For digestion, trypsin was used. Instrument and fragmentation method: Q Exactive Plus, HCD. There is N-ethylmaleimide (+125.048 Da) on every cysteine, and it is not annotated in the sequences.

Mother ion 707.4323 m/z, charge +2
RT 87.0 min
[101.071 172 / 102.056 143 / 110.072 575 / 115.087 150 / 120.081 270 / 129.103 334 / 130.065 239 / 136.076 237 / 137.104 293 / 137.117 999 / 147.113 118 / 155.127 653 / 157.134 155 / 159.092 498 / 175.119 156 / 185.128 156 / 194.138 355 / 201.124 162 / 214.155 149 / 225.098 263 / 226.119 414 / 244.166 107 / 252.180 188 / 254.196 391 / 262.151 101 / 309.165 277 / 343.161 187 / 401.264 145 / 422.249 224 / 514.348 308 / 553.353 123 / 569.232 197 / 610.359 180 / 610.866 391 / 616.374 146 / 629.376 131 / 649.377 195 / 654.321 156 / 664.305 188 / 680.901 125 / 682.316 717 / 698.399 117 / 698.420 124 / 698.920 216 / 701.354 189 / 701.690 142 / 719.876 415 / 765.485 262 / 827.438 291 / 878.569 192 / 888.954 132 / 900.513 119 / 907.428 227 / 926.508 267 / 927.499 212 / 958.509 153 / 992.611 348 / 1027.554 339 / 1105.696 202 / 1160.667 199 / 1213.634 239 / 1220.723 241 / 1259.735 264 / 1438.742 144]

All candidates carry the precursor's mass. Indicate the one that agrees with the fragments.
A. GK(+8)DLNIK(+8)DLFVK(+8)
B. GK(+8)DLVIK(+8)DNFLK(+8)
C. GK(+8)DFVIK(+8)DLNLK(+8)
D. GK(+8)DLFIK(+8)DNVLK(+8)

GK(+8)DLNIK(+8)DLFVK(+8) (A).

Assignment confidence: firm, 99%
Peak identities: y1 at 155.13; y2 at 254.20; y3 at 401.26; y4 at 514.35; y5 at 629.38; y6 at 765.49; y7 at 878.57; y8 at 992.61; y9 at 1105.70; y9(2+) at 553.35; y10 at 1220.72; y10(2+) at 610.87; b2 at 194.14; b3 at 309.17; b4 at 422.25; b6 at 649.38; b8 at 900.51; b10 at 1160.67; b11 at 1259.74; y1-H2O at 137.12; prec-H2O(2+) at 698.42; prec-NH3(2+) at 698.92; internal DLN at 343.16; F immonium at 120.08